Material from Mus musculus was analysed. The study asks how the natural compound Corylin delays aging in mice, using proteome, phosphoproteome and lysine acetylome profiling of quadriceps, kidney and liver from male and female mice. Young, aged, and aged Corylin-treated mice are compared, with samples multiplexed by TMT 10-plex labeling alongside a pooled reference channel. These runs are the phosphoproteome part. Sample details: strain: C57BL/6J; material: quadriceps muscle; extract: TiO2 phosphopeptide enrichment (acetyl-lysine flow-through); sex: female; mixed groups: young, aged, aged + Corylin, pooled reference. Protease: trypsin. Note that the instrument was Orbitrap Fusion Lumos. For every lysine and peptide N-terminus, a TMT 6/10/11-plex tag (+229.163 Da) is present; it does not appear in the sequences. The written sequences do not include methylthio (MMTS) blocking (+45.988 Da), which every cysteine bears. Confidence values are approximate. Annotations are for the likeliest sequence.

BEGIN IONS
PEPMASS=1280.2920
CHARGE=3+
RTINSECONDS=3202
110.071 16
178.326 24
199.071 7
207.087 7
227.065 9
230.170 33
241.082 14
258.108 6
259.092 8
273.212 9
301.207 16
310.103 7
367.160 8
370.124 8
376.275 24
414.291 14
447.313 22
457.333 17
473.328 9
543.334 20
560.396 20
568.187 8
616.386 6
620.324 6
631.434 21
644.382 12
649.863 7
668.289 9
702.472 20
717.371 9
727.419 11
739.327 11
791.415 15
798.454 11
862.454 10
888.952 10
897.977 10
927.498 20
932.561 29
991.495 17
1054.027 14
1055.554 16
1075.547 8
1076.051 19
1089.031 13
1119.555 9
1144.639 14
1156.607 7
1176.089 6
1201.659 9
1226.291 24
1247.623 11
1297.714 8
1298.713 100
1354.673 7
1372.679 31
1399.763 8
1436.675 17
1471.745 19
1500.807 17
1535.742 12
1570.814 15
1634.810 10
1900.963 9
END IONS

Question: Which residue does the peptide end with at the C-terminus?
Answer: Lysine, written K.

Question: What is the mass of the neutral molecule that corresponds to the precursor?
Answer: The calculation (m/z − 1.00728) × 3 returns 3837.854 Da.

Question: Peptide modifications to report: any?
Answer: Yes, it carries oxidation on M5 and phosphorylation on S15.

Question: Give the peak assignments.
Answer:
376.275,y1
447.313,y2
560.396,y3
631.434,y4
702.472,y5
932.561,y7
1144.639,y9
1201.659,y10
1298.713,y11
649.863,y11(2+)
1399.763,y12
1500.807,y13
1900.963,y17
301.207,b1
414.291,b2
543.334,b3
644.382,b4
791.415,b5
862.454,b6
991.495,b7
1119.555,b8
1436.675,b11
1535.742,b12
1634.810,b13
1054.027,y19-98(2+)
727.419,b5-64
798.454,b6-64
927.498,b7-64
1055.554,b8-64
1156.607,b9-64
1372.679,b11-64
1471.745,b12-64
1570.814,b13-64
273.212,a1
616.386,a4
1247.623,precursor-98(3+)
258.108,internal-EQ
367.160,internal-PGPD
110.071,immonium H
230.170,whole tag

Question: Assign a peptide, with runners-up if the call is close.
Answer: ALETM(+15.99)AEQTTDVVHS(+79.97)PSTDTTPGPDTEAALAK
How sure: fairly confident
Other candidates: -